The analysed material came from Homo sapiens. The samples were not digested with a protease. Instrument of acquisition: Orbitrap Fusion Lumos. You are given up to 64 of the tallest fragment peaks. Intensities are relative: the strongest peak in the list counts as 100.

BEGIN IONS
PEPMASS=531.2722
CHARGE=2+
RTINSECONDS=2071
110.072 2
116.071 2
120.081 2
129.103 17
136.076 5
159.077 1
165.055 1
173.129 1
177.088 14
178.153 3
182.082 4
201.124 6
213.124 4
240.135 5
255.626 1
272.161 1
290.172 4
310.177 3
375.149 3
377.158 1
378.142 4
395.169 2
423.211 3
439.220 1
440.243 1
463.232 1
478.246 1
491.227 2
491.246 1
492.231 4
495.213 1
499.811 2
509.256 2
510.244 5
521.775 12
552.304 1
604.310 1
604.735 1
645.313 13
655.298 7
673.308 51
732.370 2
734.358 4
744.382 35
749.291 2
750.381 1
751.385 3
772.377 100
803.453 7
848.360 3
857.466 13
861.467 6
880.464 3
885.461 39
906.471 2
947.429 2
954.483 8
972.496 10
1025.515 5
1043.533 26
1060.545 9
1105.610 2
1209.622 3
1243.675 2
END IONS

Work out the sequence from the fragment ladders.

Given a precursor m/z of 531.2722 and a charge of 2+, the neutral mass equals 1060.530 Da.

Beginning at water plus a proton (19.018), read the y ions from the C-terminus:
y2 177.088: +158.070 = possibly A + S, or G + T (order not shown)
y3 290.172: +113.084 = L/I
y5 552.304: +262.132 = possibly V + Y (order not shown)
From: last y ion; to: whole peptide (MH+); difference: 509.23 = residues left unassigned

b fragments, read from the N-terminus, starting with one proton (1.007):
b 423.211: +422.204 = residues left unassigned
b 510.244: +87.033 = S
b 673.308: +163.064 = Y
b 772.377: +99.069 = V
b 885.461: +113.084 = L/I
b 972.496: +87.035 = S
Last b ion to MH+ minus water: 71.03 = A

The steps fix <gap 422.204>SYVLSA, where a mass stands for residues that they leave open. Leu and Ile weigh the same, so both are written L.

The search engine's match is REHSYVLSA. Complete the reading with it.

Gap 422.204 -> REH (422.203)
The whole peptide comes to 1060.530 Da, against 1060.530 measured.

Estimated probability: 99%
Marked peaks:
m/z 110.072: imm. H
m/z 136.076: imm. Y
m/z 159.077: y2-H2O
m/z 173.129: internal-LS-CO
m/z 177.088: y2
m/z 201.124: internal-LS
m/z 255.626: b4++
m/z 272.161: y3-H2O
m/z 290.172: y3
m/z 423.211: b3
m/z 492.231: b4-H2O
m/z 510.244: b4
m/z 552.304: y5
m/z 645.313: a5
m/z 655.298: b5-H2O
m/z 673.308: b5
m/z 744.382: a6
m/z 772.377: b6
m/z 857.466: a7
m/z 885.461: b7
m/z 954.483: b8-H2O
m/z 972.496: b8